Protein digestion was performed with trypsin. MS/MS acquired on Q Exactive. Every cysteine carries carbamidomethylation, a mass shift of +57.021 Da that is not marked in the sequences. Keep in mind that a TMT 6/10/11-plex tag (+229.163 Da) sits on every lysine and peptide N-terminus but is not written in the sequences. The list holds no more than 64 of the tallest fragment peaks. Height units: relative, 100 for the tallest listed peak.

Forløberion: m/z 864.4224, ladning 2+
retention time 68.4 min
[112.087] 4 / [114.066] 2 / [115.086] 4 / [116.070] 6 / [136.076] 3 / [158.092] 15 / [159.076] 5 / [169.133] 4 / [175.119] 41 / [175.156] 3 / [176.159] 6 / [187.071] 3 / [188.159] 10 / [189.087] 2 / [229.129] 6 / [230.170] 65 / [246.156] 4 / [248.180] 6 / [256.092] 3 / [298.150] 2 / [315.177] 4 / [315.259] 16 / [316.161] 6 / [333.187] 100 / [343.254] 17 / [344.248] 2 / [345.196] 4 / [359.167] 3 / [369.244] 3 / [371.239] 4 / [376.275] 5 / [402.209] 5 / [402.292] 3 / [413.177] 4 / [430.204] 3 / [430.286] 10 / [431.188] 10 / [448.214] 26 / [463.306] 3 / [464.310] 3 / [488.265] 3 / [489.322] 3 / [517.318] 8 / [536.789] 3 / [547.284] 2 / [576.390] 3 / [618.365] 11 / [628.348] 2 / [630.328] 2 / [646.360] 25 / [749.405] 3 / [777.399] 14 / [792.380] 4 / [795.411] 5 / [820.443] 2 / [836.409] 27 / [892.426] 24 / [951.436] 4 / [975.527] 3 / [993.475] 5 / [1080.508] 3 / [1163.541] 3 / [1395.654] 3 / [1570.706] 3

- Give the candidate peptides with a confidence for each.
  LSSEMN[Deamidated]TSTVN[Deamidated]SAR [0.99]

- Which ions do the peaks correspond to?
  * 175.119 = y1 +R
* 246.156 = y2 +A
* 333.187 = y3 +S
* 448.214 = y4 +N[Deamidated]
* 547.284 = y5 +V
* 836.409 = y8 +TST
* 951.436 = y9 +N[Deamidated]
* 343.254 = b1 +L
* 430.286 = b2 +S
* 517.318 = b3 +S
* 646.360 = b4 +E
* 777.399 = b5 +M
* 892.426 = b6 +N[Deamidated]
* 993.475 = b7 +T
* 1080.508 = b8 +S
* 1395.654 = b11 +TVN[Deamidated]
* 158.092 = y1-NH3
* 229.129 = y2-NH3
* 315.177 = y3-H2O
* 316.161 = y3-NH3
* 430.204 = y4-H2O
* 431.188 = y4-NH3
* 628.348 = b4-H2O
* 1163.541 = b9-H2O
* 315.259 = a1
* 402.292 = a2
* 489.322 = a3
* 618.365 = a4
* 749.405 = a5
* 159.076 = int(SA)
* 189.087 = int(TS)
* 112.087 = immonium R-NH3
* 230.170 = cleaved tag

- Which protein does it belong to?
  Lamin-B1 (LMNB1, P20700), residues 277 to 290.

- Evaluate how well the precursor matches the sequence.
  The theoretical m/z is 864.4196, which gives an error of +3.2 ppm.

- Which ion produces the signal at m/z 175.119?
  Peak at m/z 175.119, assigned y1: the last residue (R), charge 1+.